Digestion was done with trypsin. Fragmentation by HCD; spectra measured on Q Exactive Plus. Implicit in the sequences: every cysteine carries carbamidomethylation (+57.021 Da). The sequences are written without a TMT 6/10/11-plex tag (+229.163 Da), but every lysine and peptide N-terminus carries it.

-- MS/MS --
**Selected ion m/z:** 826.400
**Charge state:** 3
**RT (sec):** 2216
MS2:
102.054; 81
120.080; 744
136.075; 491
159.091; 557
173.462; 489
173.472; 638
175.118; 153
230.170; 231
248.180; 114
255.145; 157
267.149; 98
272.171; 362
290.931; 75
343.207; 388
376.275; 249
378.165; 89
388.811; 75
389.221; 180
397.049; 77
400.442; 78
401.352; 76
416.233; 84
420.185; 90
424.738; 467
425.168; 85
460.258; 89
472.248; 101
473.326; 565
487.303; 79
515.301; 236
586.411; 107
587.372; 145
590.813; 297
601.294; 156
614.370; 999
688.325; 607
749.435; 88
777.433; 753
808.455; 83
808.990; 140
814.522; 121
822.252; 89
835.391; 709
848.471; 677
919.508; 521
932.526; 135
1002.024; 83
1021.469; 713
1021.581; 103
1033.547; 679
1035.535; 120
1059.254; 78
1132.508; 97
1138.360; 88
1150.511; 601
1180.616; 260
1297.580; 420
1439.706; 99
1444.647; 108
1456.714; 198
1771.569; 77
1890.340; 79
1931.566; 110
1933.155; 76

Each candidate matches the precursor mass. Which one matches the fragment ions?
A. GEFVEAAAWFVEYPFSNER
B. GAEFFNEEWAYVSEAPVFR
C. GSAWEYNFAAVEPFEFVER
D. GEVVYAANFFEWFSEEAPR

GEVVYAANFFEWFSEEAPR (D). The b and y ions that match come to 2 for A, 1 for B, 1 for C and 20 for D.

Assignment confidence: firm
Annotated peaks:
614.370 → b4
777.433 → b5
120.080 → imm F
1021.469 → y8
835.391 → y7
1033.547 → b8
848.471 → b6
688.325 → y6
1150.511 → y9
159.091 → imm W
919.508 → b7
136.075 → imm Y
1297.580 → y10
343.207 → y3
272.171 → y2
1180.616 → b9
515.301 → b3
230.170 → cleaved tag
1456.714 → b11
255.145 → y2-NH3
601.294 → y5
175.118 → y1
1444.647 → y11
472.248 → y4
1439.706 → b11-NH3
1132.508 → y9-H2O
420.185 → internal YAAN
749.435 → a5
416.233 → b2
102.054 → imm E
487.303 → a3